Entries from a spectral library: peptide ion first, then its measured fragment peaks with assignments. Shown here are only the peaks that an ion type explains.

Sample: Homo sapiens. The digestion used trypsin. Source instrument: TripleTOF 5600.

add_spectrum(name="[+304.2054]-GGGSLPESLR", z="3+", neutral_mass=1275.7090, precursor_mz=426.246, peak_mz=np.array([175.118,362.230,419.253,420.236,476.286,504.277,545.289,563.305,601.330]), rel=np.array([486,281,291,465,360,229,364,374,999]), annotation=["y1","b1","b2","parent-H2O 3+","b3","y4","b4-H2O","b4","y5"])
Confidence: 98%

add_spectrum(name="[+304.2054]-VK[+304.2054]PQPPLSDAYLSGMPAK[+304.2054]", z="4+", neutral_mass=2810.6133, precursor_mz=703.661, peak_mz=np.array([104.054,136.076,169.097,305.213,308.198,310.210,404.282,413.204,418.793,451.316,510.255,522.357,531.349,619.409,807.467,836.573,894.509,903.021,1031.578,1061.678,1570.939,1641.982]), rel=np.array([60,355,36,139,32,214,147,37,92,378,86,136,166,999,51,108,112,111,45,67,170,348]), annotation=["imm. M","imm. Y","internal-PA","tag ion","internal-PPL","y3 2+","b1","internal-PLSD","b2 2+","y1","internal-PPLSD","y2","b4 2+","y3","y5","b2","y6","b11 2+","b14 2+","b4","b9","b10"])
Confidence: 99%

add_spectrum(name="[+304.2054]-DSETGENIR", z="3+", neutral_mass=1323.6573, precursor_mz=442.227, peak_mz=np.array([102.057,141.067,159.076,175.120,199.070,217.084,271.178,288.205,305.211,385.222,402.246,420.237,479.273,489.259,507.267,513.285,531.289,571.291,588.304,608.311,618.303,636.318,671.350,689.358]), rel=np.array([169,49,139,366,87,50,77,140,293,95,280,895,94,289,231,81,169,57,999,78,80,255,48,414]), annotation=["imm. E","internal-TG-H2O","internal-TG","y1","internal-SE-H2O","internal-SE","y2-NH3","y2","tag ion","y3-NH3","y3","b1","a2","b2-H2O","b2","y4-H2O","y4","y5-NH3","y5","a3","b3-H2O","b3","y6-H2O","y6"])
Confidence: 99%